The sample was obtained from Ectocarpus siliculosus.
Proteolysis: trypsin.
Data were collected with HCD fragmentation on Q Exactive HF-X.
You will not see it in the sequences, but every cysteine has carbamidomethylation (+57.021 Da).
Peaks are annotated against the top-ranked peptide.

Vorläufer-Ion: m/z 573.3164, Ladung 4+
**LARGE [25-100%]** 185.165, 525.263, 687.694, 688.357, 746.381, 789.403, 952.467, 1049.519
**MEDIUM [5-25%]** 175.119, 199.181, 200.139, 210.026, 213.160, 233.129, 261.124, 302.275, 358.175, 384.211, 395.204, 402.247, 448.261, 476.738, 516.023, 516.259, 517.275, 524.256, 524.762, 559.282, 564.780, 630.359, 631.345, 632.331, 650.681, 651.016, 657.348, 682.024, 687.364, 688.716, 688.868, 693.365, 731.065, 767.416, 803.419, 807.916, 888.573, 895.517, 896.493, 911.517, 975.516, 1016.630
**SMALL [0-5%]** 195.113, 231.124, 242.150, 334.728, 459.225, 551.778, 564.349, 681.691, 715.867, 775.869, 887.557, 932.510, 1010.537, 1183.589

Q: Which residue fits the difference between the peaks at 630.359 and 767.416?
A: Observed difference: 137.057. Matching residue: histidine (H). Residue mass: 137.059.

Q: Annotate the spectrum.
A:
a2 185.165
y16+++ iso1 651.016
y17+++ 693.365
y6++ 384.211
y16+++ 650.681
y5 630.359
y1 175.119
y6 767.416
y4 517.275
y3 402.247
y7++ 448.261
b2 213.160
y16++ 975.516
y7 895.517
y18+++ 731.065
y14++ 896.493
y8 1010.537

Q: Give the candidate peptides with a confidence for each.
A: VLQSAFDRLHIDKHIDVQR (confident)

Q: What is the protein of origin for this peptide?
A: Microtubule-associated protein EB1 (Esi_0107_0056, D7FHD5), residues 76 to 94.

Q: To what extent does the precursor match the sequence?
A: Since the calculated m/z is 573.3158, the error works out to +1.0 ppm.

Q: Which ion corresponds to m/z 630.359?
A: That's y5 at m/z 630.359, in other words the last 5 residues (IDVQR), charge 1+.